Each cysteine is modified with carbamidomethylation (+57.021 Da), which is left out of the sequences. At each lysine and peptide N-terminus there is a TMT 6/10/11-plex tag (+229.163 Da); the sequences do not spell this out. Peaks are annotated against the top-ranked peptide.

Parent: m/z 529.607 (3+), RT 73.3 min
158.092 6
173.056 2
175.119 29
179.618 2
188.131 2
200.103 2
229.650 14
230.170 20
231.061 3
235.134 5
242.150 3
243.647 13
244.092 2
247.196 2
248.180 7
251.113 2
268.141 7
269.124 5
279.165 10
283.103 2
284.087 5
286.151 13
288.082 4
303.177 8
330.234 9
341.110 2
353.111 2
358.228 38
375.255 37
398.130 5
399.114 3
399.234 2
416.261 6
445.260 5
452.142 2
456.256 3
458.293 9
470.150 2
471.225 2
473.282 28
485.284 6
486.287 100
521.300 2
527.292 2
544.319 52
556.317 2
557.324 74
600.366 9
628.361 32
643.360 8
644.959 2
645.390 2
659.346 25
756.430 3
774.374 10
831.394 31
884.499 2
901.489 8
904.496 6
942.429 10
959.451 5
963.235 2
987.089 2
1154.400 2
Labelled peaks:
- 175.119: y1+ +R
- 303.177: y2+ +Q
- 416.261: y3+ +L
- 473.282: y4+ +G
- 544.319: y5+ +A
- 659.346: y6+ +D
- 774.374: y7+ +D
- 831.394: y8+ +G
- 959.451: y9+ +Q
- 358.228: b1+ +Q
- 486.287: b2+ +Q
- 557.324: b3+ +A
- 628.361: b4+ +A
- 158.092: y1-NH3+
- 286.151: y2-NH3+
- 399.234: y3-NH3+
- 456.256: y4-NH3+
- 527.292: y5-NH3+
- 942.429: y9-NH3+
- 471.225: y9-H2O++
- 330.234: a1+
- 458.293: a2+
- 600.366: a4+
- 173.056: int GD
- 200.103: int QA
- 231.061: int DD
- 242.150: int LQ
- 244.092: int DAG
- 288.082: int GDD
- 230.170: whole tag
Match: QQAAQGDDAGLQR - high
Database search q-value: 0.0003 | Species: Homo sapiens | Precursor neutral mass: 1585.799 Da | Order not fixed by the main ion series: none

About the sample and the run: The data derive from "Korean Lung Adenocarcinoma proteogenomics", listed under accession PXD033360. Sample species: Homo sapiens. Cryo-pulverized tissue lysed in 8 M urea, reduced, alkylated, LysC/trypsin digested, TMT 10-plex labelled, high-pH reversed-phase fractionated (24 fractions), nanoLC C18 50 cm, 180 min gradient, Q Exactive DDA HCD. Sample details: material: lung tissue; clinical group: never-smoker lung adenocarcinoma without EGFR or ALK alteration; extract: tryptic peptides, high-pH reversed-phase fraction, global proteome; fraction: 5. Digested with trypsin. The measurements used Q Exactive as the mass spectrometer and HCD for fragmentation.